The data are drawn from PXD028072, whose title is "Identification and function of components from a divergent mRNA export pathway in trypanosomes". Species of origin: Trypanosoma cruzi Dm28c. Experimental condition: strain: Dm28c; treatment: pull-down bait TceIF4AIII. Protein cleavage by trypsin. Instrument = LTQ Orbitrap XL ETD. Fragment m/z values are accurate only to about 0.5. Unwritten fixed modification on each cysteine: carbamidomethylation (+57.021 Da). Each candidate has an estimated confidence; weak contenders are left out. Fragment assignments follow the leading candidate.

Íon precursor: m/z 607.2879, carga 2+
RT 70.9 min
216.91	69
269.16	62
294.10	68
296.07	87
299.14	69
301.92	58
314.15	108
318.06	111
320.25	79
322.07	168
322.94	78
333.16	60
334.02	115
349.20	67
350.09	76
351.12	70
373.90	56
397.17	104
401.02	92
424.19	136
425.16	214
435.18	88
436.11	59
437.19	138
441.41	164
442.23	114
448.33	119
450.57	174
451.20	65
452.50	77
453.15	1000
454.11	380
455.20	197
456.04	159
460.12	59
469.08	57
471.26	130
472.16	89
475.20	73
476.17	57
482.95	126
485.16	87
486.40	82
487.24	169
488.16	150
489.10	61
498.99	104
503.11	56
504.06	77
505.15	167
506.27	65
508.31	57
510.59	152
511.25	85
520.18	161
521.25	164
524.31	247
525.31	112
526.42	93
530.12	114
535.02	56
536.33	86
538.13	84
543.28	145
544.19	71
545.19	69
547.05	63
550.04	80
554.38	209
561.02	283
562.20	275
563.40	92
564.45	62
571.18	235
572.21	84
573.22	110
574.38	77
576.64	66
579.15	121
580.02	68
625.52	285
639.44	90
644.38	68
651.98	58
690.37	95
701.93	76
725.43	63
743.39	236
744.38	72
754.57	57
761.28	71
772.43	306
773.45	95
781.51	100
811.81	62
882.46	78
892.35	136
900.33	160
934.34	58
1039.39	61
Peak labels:
322.07 y2 +FR
453.15 y3 +M
524.31 y4 +A
772.43 y6 +FT
900.33 y7 +Q
314.15 b3 +(fo)-VGE
690.37 b6 +QFT
761.28 b7 +A
892.35 b8 +M
1039.39 b9 +F
435.18 y3-H2O
882.46 y7-H2O
296.07 b3-H2O
424.19 b4-H2O
425.16 b4-NH3
571.18 b5-H2O
743.39 b7-H2O
454.11 y3 isotope
525.31 y4 isotope
773.45 y6 isotope
Ranking:
#1 (fo)-VGEQFTAMFR [more likely than not, 80%]
Neutral mass: 1212.561 Da